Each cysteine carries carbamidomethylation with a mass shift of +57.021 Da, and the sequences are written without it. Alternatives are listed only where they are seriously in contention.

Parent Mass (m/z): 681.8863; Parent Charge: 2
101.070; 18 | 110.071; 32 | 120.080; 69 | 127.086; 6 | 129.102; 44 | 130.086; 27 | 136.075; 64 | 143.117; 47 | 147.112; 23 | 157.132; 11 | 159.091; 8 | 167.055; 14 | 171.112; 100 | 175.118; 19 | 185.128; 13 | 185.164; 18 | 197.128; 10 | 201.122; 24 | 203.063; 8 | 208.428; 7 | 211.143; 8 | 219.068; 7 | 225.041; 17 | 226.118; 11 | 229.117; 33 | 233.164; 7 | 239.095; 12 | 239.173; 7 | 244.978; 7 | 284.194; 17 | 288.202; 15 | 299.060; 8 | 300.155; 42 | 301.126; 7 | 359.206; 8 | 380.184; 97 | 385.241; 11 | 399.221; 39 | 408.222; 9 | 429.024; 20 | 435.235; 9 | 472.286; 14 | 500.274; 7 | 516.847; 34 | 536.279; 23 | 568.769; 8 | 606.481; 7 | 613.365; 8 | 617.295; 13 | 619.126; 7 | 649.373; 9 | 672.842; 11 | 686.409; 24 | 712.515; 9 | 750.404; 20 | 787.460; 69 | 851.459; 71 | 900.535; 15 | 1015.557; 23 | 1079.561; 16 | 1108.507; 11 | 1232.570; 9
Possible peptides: {"VALDITTLTIM(ox)R": "99%"}
Molecular formula: C59H107N15O19S; Error: -0.6 ppm; Intensity explained: 38%; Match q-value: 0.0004; Precursor neutral mass: 1361.758 Da; Order not fixed by the main ion series: V1-A2, I10-M11
Peak identities: 143.117 a2; 171.112 b2; 175.118 y1; 284.194 b3; 300.155 ALD internal; 399.221 b4; 435.235 y3; 472.286 y4-CH4SO; 536.279 y4; 649.373 y5; 686.409 y6-CH4SO; 750.404 y6; 787.460 y7-CH4SO; 851.459 y7; 1079.561 y9

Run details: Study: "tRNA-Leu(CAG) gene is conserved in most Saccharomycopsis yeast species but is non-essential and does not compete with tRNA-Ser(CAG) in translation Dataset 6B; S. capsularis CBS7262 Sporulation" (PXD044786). The sample was prepared from Saccharomycopsis capsularis. The sample: strain: CBS7262; material: cells; treatment: sporulation conditions; medium: YM agar; time: 24 days at 25°C. Peptides were produced with trypsin as the protease. The measurements were made on Q Exactive. Multiply charged fragments may be listed at their singly charged m/z, since the data were charge-deconvoluted.